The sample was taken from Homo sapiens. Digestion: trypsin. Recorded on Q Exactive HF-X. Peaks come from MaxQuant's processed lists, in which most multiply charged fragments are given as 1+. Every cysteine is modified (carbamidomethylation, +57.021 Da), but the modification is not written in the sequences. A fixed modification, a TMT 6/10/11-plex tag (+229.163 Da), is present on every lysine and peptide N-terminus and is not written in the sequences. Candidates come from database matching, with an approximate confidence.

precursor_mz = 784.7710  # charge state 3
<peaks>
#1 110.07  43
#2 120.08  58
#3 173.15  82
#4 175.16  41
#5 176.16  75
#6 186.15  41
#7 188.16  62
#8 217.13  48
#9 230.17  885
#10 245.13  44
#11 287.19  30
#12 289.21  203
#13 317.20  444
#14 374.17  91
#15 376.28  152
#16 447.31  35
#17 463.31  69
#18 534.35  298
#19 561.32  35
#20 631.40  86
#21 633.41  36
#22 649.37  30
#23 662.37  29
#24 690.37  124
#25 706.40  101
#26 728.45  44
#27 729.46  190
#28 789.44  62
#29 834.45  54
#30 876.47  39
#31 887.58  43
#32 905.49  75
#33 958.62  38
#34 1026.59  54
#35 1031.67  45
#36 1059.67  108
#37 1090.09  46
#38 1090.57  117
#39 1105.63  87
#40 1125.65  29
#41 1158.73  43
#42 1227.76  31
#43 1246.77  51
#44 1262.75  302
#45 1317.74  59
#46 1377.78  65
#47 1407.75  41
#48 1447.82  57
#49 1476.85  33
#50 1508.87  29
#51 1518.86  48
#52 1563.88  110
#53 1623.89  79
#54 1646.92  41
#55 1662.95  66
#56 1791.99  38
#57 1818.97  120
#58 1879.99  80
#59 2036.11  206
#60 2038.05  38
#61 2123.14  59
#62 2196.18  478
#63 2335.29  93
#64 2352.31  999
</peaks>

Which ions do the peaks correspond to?
376.28 is y1+ +K, 463.31 is y2+ +S, 534.35 is y3+ +A, 649.37 is y4+ +D, 706.40 is y5+ +G, 834.45 is y6+ +Q, 905.49 is y7+ +A, 1262.75 is y8+ +K, 1377.78 is y9+ +D, 1476.85 is y10+ +V, 1563.88 is y11+ +S, 1662.95 is y12+ +V, 1791.99 is y13+ +E, 2036.11 is y15+ +PF, 317.20 is b1+ +S, 561.32 is b3+ +PF, 690.37 is b4+ +E, 789.44 is b5+ +V, 876.47 is b6+ +S, 1090.57 is b8+ +VD, 1447.82 is b9+ +K, 1518.86 is b10+ +A, 1646.92 is b11+ +Q, 1818.97 is b13+ +GD, 289.21 is a1+, 662.37 is a4+, 2352.31 is precursor+, 217.13 is int(PF-CO), 245.13 is int(PF), 374.17 is int(PFE), 120.08 is F immonium, 230.17 is whole tag

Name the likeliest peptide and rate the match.
1) SPFEVSVDKAQGDASK, probability 99%